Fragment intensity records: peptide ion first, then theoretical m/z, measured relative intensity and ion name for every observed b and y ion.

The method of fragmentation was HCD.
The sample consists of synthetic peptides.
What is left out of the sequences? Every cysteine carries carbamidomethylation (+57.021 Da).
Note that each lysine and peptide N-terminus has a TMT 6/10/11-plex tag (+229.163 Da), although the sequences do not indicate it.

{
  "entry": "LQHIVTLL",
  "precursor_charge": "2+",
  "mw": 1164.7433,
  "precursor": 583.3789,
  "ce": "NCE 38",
  "peak_mz": [245.1860,343.2543,361.2315,410.7657,461.2896,471.3128,517.8316,608.3718,721.4558,820.5242,921.5719],
  "relInt": [8,4,58,20,10,35,2,100,18,7,2],
  "label": ["y2","b1","b4++","b5++","b6++","b2","b7++","b3","b4","b5","b6"]
}

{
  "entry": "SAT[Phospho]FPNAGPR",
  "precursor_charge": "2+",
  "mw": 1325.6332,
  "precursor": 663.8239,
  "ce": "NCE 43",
  "peak_mz": [175.1190,272.1717,317.2022,329.1932,388.2393,400.2303,611.3260,758.3944],
  "relInt": [100,38,68,21,32,19,56,38],
  "label": ["y1","y2","b1","y3","b2","y4","y6","y7"]
}

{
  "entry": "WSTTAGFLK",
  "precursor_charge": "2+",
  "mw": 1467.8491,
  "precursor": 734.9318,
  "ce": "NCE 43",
  "peak_mz": [376.2757,416.2495,489.3598,503.2816,604.3292,636.4282,693.4497,705.3769,764.4868,776.4140,833.4355,865.5345,966.5822,980.5039,1053.6141,1093.5880],
  "relInt": [100,45,37,28,22,14,29,25,20,14,29,12,7,18,16,6],
  "label": ["y1","b1","y2","b2","b3","y3","y4","b4","y5","b5","b6","y6","y7","b7","y8","b8"]
}

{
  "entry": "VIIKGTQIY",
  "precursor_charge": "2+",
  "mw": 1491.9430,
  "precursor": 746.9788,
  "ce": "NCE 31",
  "peak_mz": [182.0812,329.2386,442.3227,456.8360,485.3467,535.8705,555.4067,599.8998,656.4418,912.6647,938.5508,969.6861,1051.6349,1070.7338,1164.7190,1198.7924],
  "relInt": [2,22,17,15,4,18,12,100,71,3,16,3,14,3,25,2],
  "label": ["y1","b1","b2","b4++","b5++","b6++","b3","b7++","b8++","b4","y6","b5","y7","b6","y8","b7"]
}

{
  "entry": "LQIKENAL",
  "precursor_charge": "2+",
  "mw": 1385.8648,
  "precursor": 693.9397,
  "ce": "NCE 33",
  "peak_mz": [203.1390,343.2543,471.3128,535.8524,584.3969,592.8738,628.3923,803.4824,916.5665,1044.6251,1070.6974],
  "relInt": [2,68,64,59,27,100,97,27,21,33,3],
  "label": ["y2","b1","b2","b5++","b3","b6++","b7++","y5","y6","y7","b5"]
}

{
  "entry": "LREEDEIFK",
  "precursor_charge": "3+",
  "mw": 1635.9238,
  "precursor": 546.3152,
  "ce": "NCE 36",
  "peak_mz": [250.1813,262.1757,314.7026,343.2543,376.2757,379.2239,436.7374,501.2587,523.3442,557.8007,631.3349,636.4282,757.4406,765.4708,872.4675,880.4977,1001.5101,1009.5403,1114.5941,1138.5829,1261.6626],
  "relInt": [5,4,5,3,32,14,100,46,69,13,7,21,2,33,11,6,14,3,8,2,4],
  "label": ["b2++","y2++","b3++","b1","y1","b4++","b5++","b6++","y2","b7++","b8++","y3","b4","y4","b5","y5","b6","y6","b7","y7","b8"]
}

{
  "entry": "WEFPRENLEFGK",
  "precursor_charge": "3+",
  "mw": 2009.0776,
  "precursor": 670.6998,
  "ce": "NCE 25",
  "peak_mz": [376.2757,416.2495,433.2972,473.2608,537.7822,545.2921,580.3656,594.8036,651.3456,659.8694,692.3605,709.4082,715.8669,733.4037,789.4133,797.9250,817.9119,822.4922,936.5352,1065.5778],
  "relInt": [8,17,25,14,10,49,64,10,12,17,24,24,56,100,14,37,3,10,8,10],
  "label": ["y1","b1","y2","b5++","b6++","b2","y3","b7++","b8++","y9++","b3","y4","b9++","y10++","b4","y11++","b11++","y5","y6","y7"]
}

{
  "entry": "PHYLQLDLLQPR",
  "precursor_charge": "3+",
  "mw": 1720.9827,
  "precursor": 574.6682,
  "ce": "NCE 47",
  "peak_mz": [175.1190,232.6446,272.1717,314.1762,327.2230,370.7183,371.2163,400.2303,434.7476,464.2819,513.3143,626.3984,627.3452,740.4293,741.4254,854.5094,868.4879,982.5680,1096.5989],
  "relInt": [12,20,19,15,3,3,1,5,3,100,11,21,21,7,13,5,1,3,1],
  "label": ["y1","b2++","y2","b3++","b1","b4++","y6++","y3","b5++","b2","y4","y5","b3","b4","y6","y7","b5","y8","b7"]
}

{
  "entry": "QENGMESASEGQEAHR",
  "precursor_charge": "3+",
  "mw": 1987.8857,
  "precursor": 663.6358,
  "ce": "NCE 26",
  "peak_mz": [175.1190,312.1779,349.1725,413.6937,457.2097,492.7283,512.2576,640.3162,658.3358,697.3376,789.3763,826.3802,913.4122,918.4188,984.4493,1071.4813,1076.4880],
  "relInt": [31,19,32,20,28,23,18,19,67,72,66,47,100,44,33,21,18],
  "label": ["y1","y2","y6++","y7++","y8++","y9++","y4","y5","b4","y6","b5","y7","y8","b6","y9","y10","b8"]
}

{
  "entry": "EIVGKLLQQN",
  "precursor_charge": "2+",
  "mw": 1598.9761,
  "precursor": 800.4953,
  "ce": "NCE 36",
  "peak_mz": [133.0608,261.1194,359.2128,389.1779,472.2969,493.3260,549.8680,571.3653,606.4100,628.3867,670.4393,734.4686,972.6039,985.6447,1029.6254,1098.7288,1128.6938,1211.8127,1241.7778,1339.8713],
  "relInt": [5,8,67,2,56,40,70,39,77,11,100,62,8,21,37,17,22,15,18,6],
  "label": ["y1","y2","b1","y3","b2","b5++","b6++","b3","b7++","b4","b8++","b9++","y6","b5","y7","b6","y8","b7","y9","b8"]
}

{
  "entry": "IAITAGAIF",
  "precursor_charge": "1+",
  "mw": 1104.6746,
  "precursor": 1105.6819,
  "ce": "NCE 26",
  "peak_mz": [343.2543,414.2914,527.3754,628.4232,699.4603,756.4817,763.4349,827.5188,940.6029],
  "relInt": [11,18,38,31,34,28,1,88,100],
  "label": ["b1","b2","b3","b4","b5","b6","y8","b7","b8"]
}

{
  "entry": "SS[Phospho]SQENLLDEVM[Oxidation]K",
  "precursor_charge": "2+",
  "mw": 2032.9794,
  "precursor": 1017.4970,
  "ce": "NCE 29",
  "peak_mz": [317.2022,376.2757,484.2006,523.3112,571.2326,622.3796,699.2912,751.4221,828.3338,866.4491,942.3767,979.5331,1055.4608,1092.6172,1168.5448,1206.6602,1283.5718,1335.7028,1412.6144,1463.7614,1511.6829,1550.7933],
  "relInt": [38,100,37,34,7,29,23,74,33,38,25,29,25,11,27,15,40,12,11,7,11,21],
  "label": ["b1","y1","b2","y2","b3","y3","b4","y4","b5","y5","b6","y6","b7","y7","b8","y8","b9","y9","b10","y10","b11","y11"]
}

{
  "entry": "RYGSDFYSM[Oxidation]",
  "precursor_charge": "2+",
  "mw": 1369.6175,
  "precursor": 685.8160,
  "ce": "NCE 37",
  "peak_mz": [166.0532,253.0853,347.1977,386.2713,404.7112,478.2454,559.7770,603.2931,693.3881,808.4151,955.4835,1118.5469],
  "relInt": [11,11,1,3,100,15,14,6,1,32,10,2],
  "label": ["y1","y2","b4++","b1","b5++","b6++","b7++","b8++","b4","b5","b6","b7"]
}